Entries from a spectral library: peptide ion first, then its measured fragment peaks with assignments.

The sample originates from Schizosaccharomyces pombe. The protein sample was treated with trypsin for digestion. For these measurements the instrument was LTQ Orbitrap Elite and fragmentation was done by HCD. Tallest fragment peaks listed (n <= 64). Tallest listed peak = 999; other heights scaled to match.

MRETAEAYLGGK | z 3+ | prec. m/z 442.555
mass=129.102 y=92 assignment=y(1)-H2O
mass=136.076 y=772 assignment=Y immonium
mass=141.066 y=62
mass=147.113 y=120 assignment=y(1)
mass=173.092 y=48 assignment=int(TA)
mass=187.624 y=54 assignment=y(4)(2+)
mass=201.087 y=98 assignment=int(AE)
mass=204.134 y=140 assignment=y(2)
mass=207.112 y=128 assignment=int(AY-CO)
mass=235.109 y=87 assignment=int(AY)
mass=245.626 y=126
mass=249.159 y=121
mass=250.619 y=74 assignment=b(4)-H2O(2+)
mass=259.133 y=53
mass=259.624 y=61 assignment=b(4)(2+)
mass=259.883 y=34
mass=261.155 y=999 assignment=y(3)
mass=269.156 y=145 assignment=y(5)(2+)
mass=271.125 y=38 assignment=b(2)-NH3
mass=272.140 y=59
mass=281.143 y=189
mass=286.134 y=144 assignment=b(5)-H2O(2+)
mass=288.150 y=46 assignment=b(2)
mass=295.140 y=120 assignment=b(5)(2+)
mass=304.676 y=67 assignment=y(6)(2+)
mass=350.662 y=58 assignment=b(6)-H2O(2+)
mass=359.663 y=111 assignment=b(6)(2+)
mass=363.184 y=78
mass=372.181 y=34
mass=374.239 y=944 assignment=y(4)
mass=395.184 y=57 assignment=b(7)(2+)
mass=417.188 y=37 assignment=b(3)
mass=433.697 y=89
mass=490.244 y=70 assignment=a(4)
mass=500.234 y=90 assignment=b(4)-H2O
mass=510.252 y=102
mass=518.238 y=415 assignment=b(4)
mass=537.303 y=805 assignment=y(5)
mass=545.251 y=76
mass=561.284 y=129 assignment=a(5)
mass=589.276 y=946 assignment=b(5)
mass=597.282 y=113
mass=597.820 y=38 assignment=y(11)(2+)
mass=598.623 y=47
mass=608.340 y=799 assignment=y(6)
mass=625.961 y=49
mass=690.324 y=67 assignment=a(6)
mass=700.319 y=36 assignment=b(6)-H2O
mass=718.320 y=823 assignment=b(6)
mass=719.350 y=178
mass=720.373 y=51
mass=726.323 y=196
mass=737.381 y=310 assignment=y(7)
mass=761.363 y=72 assignment=a(7)
mass=771.346 y=81 assignment=b(7)-H2O
mass=789.356 y=637 assignment=b(7)
mass=808.424 y=64 assignment=y(8)
mass=952.414 y=225 assignment=b(8)
mass=992.795 y=36
mass=997.739 y=34
mass=1000.566 y=53
mass=1081.176 y=49
mass=1144.546 y=47
mass=1210.148 y=43
Match confidence: 99%

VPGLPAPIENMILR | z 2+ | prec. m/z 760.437
mass=128.180 y=34
mass=128.189 y=13
mass=128.291 y=17
mass=141.102 y=13 assignment=int(PA-CO)
mass=155.081 y=42 assignment=int(PG)
mass=169.097 y=30 assignment=int(PA)
mass=169.133 y=40 assignment=a(2)
mass=175.119 y=24 assignment=y(1)
mass=197.128 y=46 assignment=b(2)
mass=240.170 y=27
mass=254.150 y=175 assignment=b(3)
mass=268.165 y=218 assignment=int(PGL)
mass=288.202 y=11 assignment=y(2)
mass=339.208 y=11
mass=339.238 y=419 assignment=a(4)
mass=349.224 y=10 assignment=b(4)-H2O
mass=365.217 y=12 assignment=int(PGLP)
mass=367.233 y=392 assignment=b(4)
mass=436.252 y=30 assignment=int(PGLPA)
mass=464.290 y=14 assignment=b(5)
mass=493.278 y=121 assignment=y(8)(2+)
mass=507.328 y=18 assignment=a(6)
mass=528.795 y=10 assignment=y(9)(2+)
mass=535.323 y=68 assignment=b(6)
mass=577.323 y=228 assignment=y(10)(2+)
mass=633.866 y=25 assignment=y(11)(2+)
mass=646.373 y=17 assignment=y(5)
mass=710.902 y=287 assignment=y(13)(2+)
mass=775.414 y=16 assignment=y(6)
mass=888.495 y=11 assignment=y(7)
mass=985.548 y=198 assignment=y(8)
mass=1056.590 y=59 assignment=y(9)
mass=1153.637 y=999 assignment=y(10)
mass=1323.742 y=70 assignment=y(12)
mass=1420.787 y=10 assignment=y(13)
Match confidence: 99%

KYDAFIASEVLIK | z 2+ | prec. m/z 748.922
mass=129.102 y=999 assignment=y(1)-H2O
mass=130.086 y=96 assignment=y(1)-NH3
mass=136.076 y=32 assignment=Y immonium
mass=147.113 y=342 assignment=y(1)
mass=199.109 y=33
mass=199.182 y=27
mass=242.187 y=46 assignment=y(2)-H2O
mass=247.143 y=65
mass=260.197 y=370 assignment=y(2)
mass=274.157 y=34 assignment=b(2)-H2O
mass=275.139 y=27 assignment=b(2)-NH3
mass=292.166 y=236 assignment=b(2)
mass=350.135 y=63 assignment=int(YDA)
mass=373.281 y=177 assignment=y(3)
mass=389.183 y=60 assignment=b(3)-H2O
mass=390.166 y=42 assignment=b(3)-NH3
mass=407.192 y=326 assignment=b(3)
mass=424.007 y=34
mass=447.222 y=29 assignment=int(DAFI)
mass=450.235 y=50 assignment=a(4)
mass=472.350 y=132 assignment=y(4)
mass=478.231 y=184 assignment=b(4)
mass=495.251 y=26
mass=497.201 y=46 assignment=int(YDAF)
mass=500.272 y=29
mass=504.245 y=94 assignment=b(9)-H2O(2+)
mass=513.251 y=41 assignment=b(9)(2+)
mass=562.784 y=118 assignment=b(10)(2+)
mass=597.301 y=103 assignment=a(5)
mass=601.397 y=28 assignment=y(5)
mass=608.268 y=36 assignment=b(5)-NH3
mass=613.351 y=30
mass=619.326 y=57 assignment=b(11)(2+)
mass=619.829 y=57 assignment=b(11)(2+) 13C
mass=625.298 y=269 assignment=b(5)
mass=635.039 y=30
mass=688.423 y=158 assignment=y(6)
mass=710.389 y=47 assignment=a(6)
mass=720.381 y=61
mass=737.515 y=25
mass=738.381 y=324 assignment=b(6)
mass=739.918 y=173 assignment=parent-H2O(2+)
mass=740.414 y=372 assignment=parent-NH3(2+)
mass=759.460 y=533 assignment=y(7)
mass=809.427 y=118 assignment=b(7)
mass=810.417 y=37
mass=833.405 y=37
mass=856.418 y=57
mass=856.741 y=43
mass=872.545 y=453 assignment=y(8)
mass=888.452 y=31
mass=889.453 y=31
mass=896.457 y=30 assignment=b(8)
mass=1019.614 y=349 assignment=y(9)
mass=1025.494 y=206 assignment=b(9)
mass=1084.587 y=32
mass=1090.649 y=291 assignment=y(10)
mass=1109.547 y=33
mass=1124.562 y=310 assignment=b(10)
mass=1205.676 y=592 assignment=y(11)
mass=1237.643 y=417 assignment=b(11)
mass=1350.733 y=243 assignment=b(12)
mass=1368.741 y=482 assignment=y(12)
mass=1378.699 y=35
Match confidence: 99%

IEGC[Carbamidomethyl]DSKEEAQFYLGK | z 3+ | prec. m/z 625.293
mass=120.080 y=11 assignment=F immonium
mass=129.102 y=30 assignment=y(1)-H2O
mass=136.075 y=14 assignment=Y immonium
mass=147.113 y=21 assignment=y(1)
mass=186.124 y=14 assignment=y(2)-H2O
mass=204.134 y=79 assignment=y(2)
mass=215.139 y=369 assignment=a(2)
mass=218.059 y=13 assignment=int(GC[Carbamidomethyl])
mass=243.134 y=353 assignment=b(2)
mass=300.155 y=28 assignment=b(3)
mass=317.218 y=50 assignment=y(3)
mass=333.087 y=11 assignment=int(GC[Carbamidomethyl]D)
mass=420.119 y=10 assignment=int(GC[Carbamidomethyl]DS)
mass=460.191 y=13 assignment=b(4)
mass=480.281 y=42 assignment=y(4)
mass=524.719 y=14 assignment=b(9)(2+)
mass=575.210 y=15 assignment=b(5)
mass=613.290 y=12
mass=619.286 y=23 assignment=parent-H2O(3+)
mass=627.349 y=57 assignment=y(5)
mass=641.256 y=11
mass=650.333 y=71 assignment=y(11)(2+)
mass=677.260 y=17
mass=707.846 y=52 assignment=y(12)(2+)
mass=738.382 y=12 assignment=y(6)-NH3
mass=755.407 y=38 assignment=y(6)
mass=779.337 y=13
mass=787.861 y=46 assignment=y(13)(2+)
mass=788.853 y=10
mass=806.295 y=18
mass=807.375 y=30
mass=807.862 y=36 assignment=y(14)-NH3(2+)
mass=816.371 y=999 assignment=y(14)(2+)
mass=823.418 y=11
mass=826.445 y=39 assignment=y(7)
mass=871.888 y=99 assignment=y(15)-H2O(2+)
mass=877.333 y=12
mass=880.893 y=537 assignment=y(15)(2+)
mass=955.493 y=25 assignment=y(8)
mass=1006.383 y=10
mass=1084.528 y=38 assignment=y(9)
mass=1119.435 y=13
mass=1152.464 y=14
mass=1428.621 y=17
Match confidence: 99%